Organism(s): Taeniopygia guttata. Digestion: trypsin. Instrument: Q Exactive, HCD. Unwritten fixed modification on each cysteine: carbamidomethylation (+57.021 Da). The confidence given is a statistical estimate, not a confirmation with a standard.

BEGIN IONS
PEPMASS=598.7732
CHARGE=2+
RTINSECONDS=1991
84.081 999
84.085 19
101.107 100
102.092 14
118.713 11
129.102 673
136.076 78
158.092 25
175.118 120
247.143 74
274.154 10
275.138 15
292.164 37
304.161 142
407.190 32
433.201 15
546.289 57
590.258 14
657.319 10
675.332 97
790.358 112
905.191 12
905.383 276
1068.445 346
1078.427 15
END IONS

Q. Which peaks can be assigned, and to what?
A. {"175.118": "y1 +R", "304.161": "y2 +E", "433.201": "y3 +E", "546.289": "y4 +L", "675.332": "y5 +E", "790.358": "y6 +D", "905.383": "y7 +D", "1068.445": "y8 +Y", "292.164": "b2 +KY", "407.190": "b3 +D", "158.092": "y1-NH3", "657.319": "y5-H2O", "274.154": "b2-H2O", "275.138": "b2-NH3", "101.107": "a1", "590.258": "p-NH3^2", "84.081": "immonium K-NH3", "136.076": "immonium Y"}

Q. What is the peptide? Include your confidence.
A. KYDDELEER 99%

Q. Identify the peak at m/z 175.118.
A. m/z 175.118 corresponds to y1, i.e. the last residue (R), charge 1+.

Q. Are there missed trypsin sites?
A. 1, C-terminal to K1.